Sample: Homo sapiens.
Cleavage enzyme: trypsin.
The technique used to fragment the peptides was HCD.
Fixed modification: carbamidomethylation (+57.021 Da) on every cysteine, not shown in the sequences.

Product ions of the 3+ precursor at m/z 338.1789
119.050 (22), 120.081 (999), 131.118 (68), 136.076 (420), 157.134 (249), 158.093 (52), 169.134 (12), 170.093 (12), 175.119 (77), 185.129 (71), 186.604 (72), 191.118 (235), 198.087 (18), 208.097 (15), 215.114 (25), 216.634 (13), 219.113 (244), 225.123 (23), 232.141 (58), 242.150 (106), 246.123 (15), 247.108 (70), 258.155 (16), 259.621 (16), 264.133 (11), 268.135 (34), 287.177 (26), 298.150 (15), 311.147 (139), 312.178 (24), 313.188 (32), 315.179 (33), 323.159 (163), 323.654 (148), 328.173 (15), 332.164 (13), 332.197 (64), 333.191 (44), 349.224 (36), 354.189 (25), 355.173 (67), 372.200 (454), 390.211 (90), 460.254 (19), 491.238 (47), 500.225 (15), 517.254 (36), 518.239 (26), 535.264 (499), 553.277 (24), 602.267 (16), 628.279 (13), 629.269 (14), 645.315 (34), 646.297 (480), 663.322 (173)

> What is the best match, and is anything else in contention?
FAIQYGTGR - high

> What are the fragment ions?
imm F = 120.08; imm Y = 136.08; internal AI-CO = 157.13; y1-NH3 = 158.09; y1 = 175.12; internal AI = 185.13; y4-H2O++ = 186.60; a2 = 191.12; y2-NH3 = 215.11; b2 = 219.11; y2 = 232.14; internal IQ = 242.15; y5-H2O++ = 268.14; internal AIQ = 313.19; y3-H2O = 315.18; y6-H2O++ = 332.16; b3 = 332.20; y3 = 333.19; y4-H2O = 372.20; y4 = 390.21; b4 = 460.25; y5-H2O = 535.26; y5 = 553.28; b6-NH3 = 663.32